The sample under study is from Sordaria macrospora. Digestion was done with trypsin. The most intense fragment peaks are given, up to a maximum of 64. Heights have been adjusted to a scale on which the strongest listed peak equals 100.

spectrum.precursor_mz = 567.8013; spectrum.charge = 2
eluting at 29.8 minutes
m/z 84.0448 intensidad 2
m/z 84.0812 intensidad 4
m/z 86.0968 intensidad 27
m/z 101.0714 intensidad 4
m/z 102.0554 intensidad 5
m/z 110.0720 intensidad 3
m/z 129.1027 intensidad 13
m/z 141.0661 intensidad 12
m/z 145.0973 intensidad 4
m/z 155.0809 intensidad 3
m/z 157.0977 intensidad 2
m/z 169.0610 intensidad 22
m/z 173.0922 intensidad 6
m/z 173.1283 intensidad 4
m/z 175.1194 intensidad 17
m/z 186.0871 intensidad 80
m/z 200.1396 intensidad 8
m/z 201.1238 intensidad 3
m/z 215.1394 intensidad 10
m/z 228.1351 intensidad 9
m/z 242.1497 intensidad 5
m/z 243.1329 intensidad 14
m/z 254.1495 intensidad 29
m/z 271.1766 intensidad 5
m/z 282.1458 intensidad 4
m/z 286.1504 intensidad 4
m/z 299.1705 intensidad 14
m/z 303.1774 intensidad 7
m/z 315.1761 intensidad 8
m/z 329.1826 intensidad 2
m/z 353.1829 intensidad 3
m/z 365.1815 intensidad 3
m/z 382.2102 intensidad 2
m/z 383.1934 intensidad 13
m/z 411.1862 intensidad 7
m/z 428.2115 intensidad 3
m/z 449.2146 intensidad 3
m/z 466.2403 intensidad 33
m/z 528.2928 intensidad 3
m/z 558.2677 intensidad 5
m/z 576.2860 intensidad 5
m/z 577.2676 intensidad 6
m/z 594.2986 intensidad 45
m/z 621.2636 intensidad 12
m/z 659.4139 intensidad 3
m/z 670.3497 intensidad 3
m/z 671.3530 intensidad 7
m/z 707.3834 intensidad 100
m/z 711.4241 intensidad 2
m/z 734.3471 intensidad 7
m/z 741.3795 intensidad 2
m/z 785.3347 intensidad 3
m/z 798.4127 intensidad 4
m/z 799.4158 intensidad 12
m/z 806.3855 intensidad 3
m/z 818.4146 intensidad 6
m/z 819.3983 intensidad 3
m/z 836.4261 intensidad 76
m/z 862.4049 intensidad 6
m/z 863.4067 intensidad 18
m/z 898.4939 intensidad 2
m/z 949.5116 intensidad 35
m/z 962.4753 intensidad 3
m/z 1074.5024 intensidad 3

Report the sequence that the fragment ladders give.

Precursor m/z = 567.8013, charge = 2+, neutral mass = 1133.588 Da.

y ions in order from the C-terminus, measured from water plus a proton (19.018):
y1 175.1194: +156.1016 = R
y2 303.1774: +128.0580 = Q
y3 466.2403: +163.0629 = Y
y4 594.2986: +128.0583 = Q
y5 707.3834: +113.0848 = L/I
y6 836.4261: +129.0427 = E
y7 949.5116: +113.0855 = L/I
Gap between the last y ion and the whole peptide (MH+): 185.08 = possibly A + N, or G + Q

b fragments, read from the N-terminus, starting with one proton (1.007):
b2 186.0871: +185.0798 = possibly A + N, or G + Q
b3 299.1705: +113.0834 = L/I
b4 428.2115: +129.0410 = E

The steps fix <185.0798>LELQYQR, where a mass stands for residues that they leave open. L = Leu or Ile.

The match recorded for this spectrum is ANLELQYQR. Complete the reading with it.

- AN: calculated 185.080, observed 185.0798
Whole peptide: calculated 1133.583 Da, measured 1133.588.

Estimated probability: 99%
Peak identities: [(84.0448, "imm E-H2O"), (86.0968, "imm L/I"), (101.0714, "imm Q"), (102.0554, "imm E"), (169.0610, "b2-NH3+"), (175.1194, "y1+"), (186.0871, "b2+"), (200.1396, "internal NL-CO"), (215.1394, "internal LE-CO"), (228.1351, "internal NL"), (242.1497, "internal LQ"), (243.1329, "internal LE"), (271.1766, "a3+"), (282.1458, "b3-NH3+"), (286.1504, "y2-NH3+"), (299.1705, "b3+"), (303.1774, "y2+"), (411.1862, "b4-NH3+"), (428.2115, "b4+"), (449.2146, "y3-NH3+"), (466.2403, "y3+"), (576.2860, "y4-H2O+"), (577.2676, "y4-NH3+"), (594.2986, "y4+"), (707.3834, "y5+"), (818.4146, "y6-H2O+"), (819.3983, "y6-NH3+"), (836.4261, "y6+"), (949.5116, "y7+")]